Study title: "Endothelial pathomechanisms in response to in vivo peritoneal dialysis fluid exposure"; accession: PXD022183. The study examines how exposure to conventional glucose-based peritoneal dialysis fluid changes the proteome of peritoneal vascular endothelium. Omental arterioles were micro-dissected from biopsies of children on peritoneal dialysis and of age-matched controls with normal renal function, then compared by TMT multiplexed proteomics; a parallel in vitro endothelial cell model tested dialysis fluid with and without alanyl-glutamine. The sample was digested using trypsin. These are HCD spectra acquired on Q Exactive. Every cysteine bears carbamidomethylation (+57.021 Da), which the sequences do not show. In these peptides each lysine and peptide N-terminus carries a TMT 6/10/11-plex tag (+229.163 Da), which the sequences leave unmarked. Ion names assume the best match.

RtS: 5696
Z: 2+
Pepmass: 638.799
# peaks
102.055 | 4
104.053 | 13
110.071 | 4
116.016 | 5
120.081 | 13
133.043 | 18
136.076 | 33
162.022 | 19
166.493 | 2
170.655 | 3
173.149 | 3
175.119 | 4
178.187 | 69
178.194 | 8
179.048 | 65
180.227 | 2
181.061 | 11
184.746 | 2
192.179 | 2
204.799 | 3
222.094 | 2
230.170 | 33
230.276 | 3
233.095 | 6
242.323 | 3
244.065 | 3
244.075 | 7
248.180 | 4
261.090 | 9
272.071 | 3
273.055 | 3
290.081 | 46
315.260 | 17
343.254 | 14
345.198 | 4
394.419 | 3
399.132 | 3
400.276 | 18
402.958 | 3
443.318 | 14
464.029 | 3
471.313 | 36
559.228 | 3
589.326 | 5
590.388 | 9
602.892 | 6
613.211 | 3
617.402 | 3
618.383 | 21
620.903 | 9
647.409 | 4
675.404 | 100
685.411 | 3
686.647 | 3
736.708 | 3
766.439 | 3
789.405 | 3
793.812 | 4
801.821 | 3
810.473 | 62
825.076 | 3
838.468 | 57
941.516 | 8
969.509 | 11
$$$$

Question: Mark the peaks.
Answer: 179.048 is y1, 343.254 is b1, 400.276 is b2, 471.313 is b3, 618.383 is b4, 675.404 is b5, 838.468 is b6, 969.509 is b7, 290.081 is y2-18, 315.260 is a1, 443.318 is a3, 590.388 is a4, 647.409 is a5, 810.473 is a6, 941.516 is a7, 233.095 is internal ME-28, 261.090 is internal ME, 102.055 is Imm-E, 104.053 is Imm-M, 120.081 is Imm-F, 133.043 is Imm-C(cam), 136.076 is Imm-Y, 230.170 is whole tag

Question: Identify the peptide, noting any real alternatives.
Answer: {"IGAFGYMEC": 0.99}

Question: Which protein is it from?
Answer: Transforming protein RhoA (RHOA, P61586), residues 151 to 159.

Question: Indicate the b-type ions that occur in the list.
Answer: b1, b2, b3, b4, b5, b6 and b7.